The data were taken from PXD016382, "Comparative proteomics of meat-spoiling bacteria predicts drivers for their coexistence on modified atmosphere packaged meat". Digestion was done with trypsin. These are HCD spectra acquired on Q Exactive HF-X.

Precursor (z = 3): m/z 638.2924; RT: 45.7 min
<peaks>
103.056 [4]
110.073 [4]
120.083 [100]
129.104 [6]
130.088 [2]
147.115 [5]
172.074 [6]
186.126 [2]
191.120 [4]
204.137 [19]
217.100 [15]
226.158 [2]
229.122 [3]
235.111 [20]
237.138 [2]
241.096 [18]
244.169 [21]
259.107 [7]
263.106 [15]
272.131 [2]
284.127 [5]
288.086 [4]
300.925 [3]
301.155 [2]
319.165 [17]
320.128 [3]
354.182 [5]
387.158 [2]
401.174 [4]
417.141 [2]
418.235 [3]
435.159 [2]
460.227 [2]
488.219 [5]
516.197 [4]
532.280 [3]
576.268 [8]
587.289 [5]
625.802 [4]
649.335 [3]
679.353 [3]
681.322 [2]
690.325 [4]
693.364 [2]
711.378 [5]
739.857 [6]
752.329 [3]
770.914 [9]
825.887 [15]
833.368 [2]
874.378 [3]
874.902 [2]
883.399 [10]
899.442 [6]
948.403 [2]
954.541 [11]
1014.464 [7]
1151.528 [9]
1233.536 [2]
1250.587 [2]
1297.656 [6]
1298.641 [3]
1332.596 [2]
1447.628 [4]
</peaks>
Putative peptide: FDGDVEVHDGYFNVN(deam)GK
How sure: confident
Modifications: deamidation on N15
Molecular formula: C85H117N21O30
Monoisotopic mass: 1911.8275 Da
Precursor mass error: +14.5 ppm
From protein: Glyceraldehyde-3-phosphate dehydrogenase (gap, A0A2R7ZY66)
Species: Carnobacterium divergens
Stretches of unproven order: G10-Y11
Explained peaks:
* 110.07 = imm H
* 120.08 = imm F
* 129.10 = y(1)-H2O
* 130.09 = y(1)-NH3
* 147.12 = y(1)
* 186.13 = y(2)-H2O
* 204.14 = y(2)
* 229.12 = VE internal
* 235.11 = a(2)
* 237.14 = VH internal
* 263.11 = b(2)
* 288.09 = DGD internal
* 301.16 = y(3)-H2O
* 319.17 = y(3)
* 320.13 = b(3)
* 387.16 = DGDV internal
* 401.17 = GDVE internal
* 417.14 = b(4)-H2O
* 418.24 = y(4)
* 435.16 = b(4)
* 532.28 = y(5)
* 576.27 = y(10)(2+)
* 625.80 = y(11)(2+)
* 679.35 = y(6)
* 681.32 = y(12)-H2O(2+)
* 690.33 = y(12)(2+)
* 739.86 = y(13)(2+)
* 825.89 = y(15)(2+)
* 883.40 = y(16)(2+)
* 899.44 = y(8)
* 1014.46 = y(9)
* 1151.53 = y(10)
* 1250.59 = y(11)